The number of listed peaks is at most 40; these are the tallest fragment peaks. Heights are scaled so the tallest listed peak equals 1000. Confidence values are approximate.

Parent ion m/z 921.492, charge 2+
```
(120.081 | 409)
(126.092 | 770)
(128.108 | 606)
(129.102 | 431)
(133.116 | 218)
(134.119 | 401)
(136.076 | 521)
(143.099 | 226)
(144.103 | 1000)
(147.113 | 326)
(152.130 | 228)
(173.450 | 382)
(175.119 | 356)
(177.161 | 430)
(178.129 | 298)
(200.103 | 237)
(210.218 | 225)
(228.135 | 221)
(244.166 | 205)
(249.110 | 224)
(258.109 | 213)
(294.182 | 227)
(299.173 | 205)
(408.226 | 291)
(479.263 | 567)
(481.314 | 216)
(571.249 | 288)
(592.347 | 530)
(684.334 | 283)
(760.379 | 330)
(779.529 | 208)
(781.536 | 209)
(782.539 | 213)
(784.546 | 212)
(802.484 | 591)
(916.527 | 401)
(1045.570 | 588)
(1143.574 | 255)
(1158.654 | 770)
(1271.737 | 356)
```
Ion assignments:
y1 147.113
y2 294.182
y3 408.226
y4 479.263
y5 592.347
y7 802.484
y8 916.527
y9 1045.570
y10 1158.654
y11 1271.737
b3 200.103
b7 571.249
b8 684.334
y1-H2O 129.102
int GAE 258.109
int GQI 299.173
imm(F) 120.081
Match: AGAEGGQIIENPILANFK
Certainty: 99%
Calculated monoisotopic mass: 1840.9683 Da; Intensity explained: 46%; Observed mass: 1840.969 Da

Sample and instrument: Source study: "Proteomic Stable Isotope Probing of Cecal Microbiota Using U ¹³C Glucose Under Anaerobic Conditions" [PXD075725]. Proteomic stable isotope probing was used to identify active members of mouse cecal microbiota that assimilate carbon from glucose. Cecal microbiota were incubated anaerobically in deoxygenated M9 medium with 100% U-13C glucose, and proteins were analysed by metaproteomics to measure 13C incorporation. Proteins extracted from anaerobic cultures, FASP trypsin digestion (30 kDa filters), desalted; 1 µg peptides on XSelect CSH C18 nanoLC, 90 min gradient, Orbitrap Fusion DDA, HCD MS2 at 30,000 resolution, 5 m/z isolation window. Sample conditions: organism: mouse cecal microbiota; treatment: 100% U-13C glucose labelling; medium: deoxygenated M9 medium with 0.3 g/L sodium thioglycolate; setting: anaerobic incubation. The digest was prepared with trypsin. Note that the data were acquired on Orbitrap Fusion Lumos with HCD fragmentation.